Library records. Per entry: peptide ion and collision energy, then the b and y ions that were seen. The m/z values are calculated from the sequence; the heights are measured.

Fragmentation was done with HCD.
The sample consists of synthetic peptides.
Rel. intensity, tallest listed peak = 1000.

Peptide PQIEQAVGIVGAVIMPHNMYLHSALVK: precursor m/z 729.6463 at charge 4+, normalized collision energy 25
147.113 ... 36 [y1]
226.119 ... 53 [b2]
246.181 ... 20 [y2]
327.700 ... 18 [y6^2]
339.203 ... 56 [b3]
468.245 ... 47 [b4]
517.334 ... 20 [y5]
584.981 ... 26 [y15^3]
588.316 ... 17 [y10^2]
596.304 ... 79 [b5]
608.660 ... 35 [y16^3]
627.667 ... 76 [y17^3]
654.393 ... 30 [y6]
656.845 ... 55 [y11^2]
660.690 ... 227 [y18^3]
667.341 ... 291 [b6]
698.385 ... 29 [y19^3]
705.372 ... 383 [y12^2]
717.392 ... 29 [y20^3]
766.409 ... 178 [b7]
770.892 ... 184 [y13^2]
800.417 ... 23 [b22^3]
823.431 ... 572 [b8]
827.434 ... 457 [y14^2]
876.968 ... 267 [y15^2]
912.487 ... 212 [y16^2]
936.515 ... 407 [b9]
940.997 ... 1000 [y17^2]
990.531 ... 376 [y18^2]
1035.583 ... 39 [b10]
1047.074 ... 53 [y19^2]
1075.584 ... 138 [y20^2]
1163.642 ... 43 [b12]
1409.736 ... 47 [y12]
1409.759 ... 47 [y26^2]

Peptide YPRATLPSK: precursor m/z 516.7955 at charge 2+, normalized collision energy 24
147.113 ... 252 [y1]
234.145 ... 64 [y2]
244.634 ... 10 [b4^2]
331.198 ... 708 [y3]
351.700 ... 19 [b6^2]
386.737 ... 39 [y7^2]
400.227 ... 122 [b7^2]
435.264 ... 83 [y8^2]
443.743 ... 19 [b8^2]
444.282 ... 15 [y4]
488.262 ... 12 [b4]
589.309 ... 44 [b5]
702.393 ... 1000 [b6]
886.478 ... 394 [b8]

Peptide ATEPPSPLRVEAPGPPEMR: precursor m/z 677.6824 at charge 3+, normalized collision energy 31
173.092 ... 91 [b2]
175.119 ... 75 [y1]
306.159 ... 145 [y2]
315.157 ... 106 [y5^2]
392.195 ... 196 [y7^2]
427.713 ... 17 [y8^2]
532.255 ... 54 [y4]
619.819 ... 25 [y11^2]
629.308 ... 72 [y5]
676.361 ... 10 [y12^2]
686.329 ... 92 [y6]
724.888 ... 249 [y13^2]
768.404 ... 185 [y14^2]
783.382 ... 202 [y7]
793.409 ... 8 [b8]
816.930 ... 871 [y15^2]
854.419 ... 77 [y8]
865.456 ... 1000 [y16^2]
929.978 ... 66 [y17^2]
983.461 ... 12 [y9]
1082.530 ... 20 [y10]
1177.621 ... 18 [b11]
1248.658 ... 28 [b12]